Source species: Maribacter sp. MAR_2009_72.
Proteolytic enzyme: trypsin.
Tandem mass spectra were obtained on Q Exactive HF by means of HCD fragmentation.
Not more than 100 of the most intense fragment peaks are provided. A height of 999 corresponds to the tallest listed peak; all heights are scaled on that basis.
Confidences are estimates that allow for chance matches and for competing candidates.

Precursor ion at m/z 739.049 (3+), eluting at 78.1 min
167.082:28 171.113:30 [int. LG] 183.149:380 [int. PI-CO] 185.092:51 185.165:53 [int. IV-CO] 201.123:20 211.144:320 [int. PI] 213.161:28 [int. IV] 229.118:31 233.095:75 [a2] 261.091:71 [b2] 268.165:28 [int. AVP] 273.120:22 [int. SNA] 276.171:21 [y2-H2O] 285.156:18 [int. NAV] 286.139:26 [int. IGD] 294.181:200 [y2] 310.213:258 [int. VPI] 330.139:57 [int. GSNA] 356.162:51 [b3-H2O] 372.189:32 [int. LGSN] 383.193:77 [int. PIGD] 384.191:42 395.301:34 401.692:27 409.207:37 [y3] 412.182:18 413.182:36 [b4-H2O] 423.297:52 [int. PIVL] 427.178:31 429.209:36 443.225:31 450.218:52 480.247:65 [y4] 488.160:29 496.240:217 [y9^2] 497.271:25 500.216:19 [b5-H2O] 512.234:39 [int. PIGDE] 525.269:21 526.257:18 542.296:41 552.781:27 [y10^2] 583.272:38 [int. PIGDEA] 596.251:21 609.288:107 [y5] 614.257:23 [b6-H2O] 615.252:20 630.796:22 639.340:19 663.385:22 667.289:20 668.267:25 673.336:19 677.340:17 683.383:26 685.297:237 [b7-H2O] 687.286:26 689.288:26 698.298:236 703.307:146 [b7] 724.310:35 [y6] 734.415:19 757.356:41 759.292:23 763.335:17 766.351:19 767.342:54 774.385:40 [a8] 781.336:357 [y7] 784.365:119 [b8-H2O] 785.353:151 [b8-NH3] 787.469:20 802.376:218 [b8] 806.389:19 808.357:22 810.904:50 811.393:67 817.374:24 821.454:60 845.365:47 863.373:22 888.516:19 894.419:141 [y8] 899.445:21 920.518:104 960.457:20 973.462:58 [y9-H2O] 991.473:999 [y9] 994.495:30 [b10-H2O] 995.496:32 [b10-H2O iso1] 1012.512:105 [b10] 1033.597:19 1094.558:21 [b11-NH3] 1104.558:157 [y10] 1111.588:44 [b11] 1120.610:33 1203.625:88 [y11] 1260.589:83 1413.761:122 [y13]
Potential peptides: {"EMLGSNAVPIVLPIGDEADFK": "99%"}
Mods: none
Molecular formula: C99H159N23O32S
Monoisotopic mass: 2214.1242 Da
Intensity explained: 75%
Cleavages seen: 13 of 20
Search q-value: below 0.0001
Observed mass: 2214.125 Da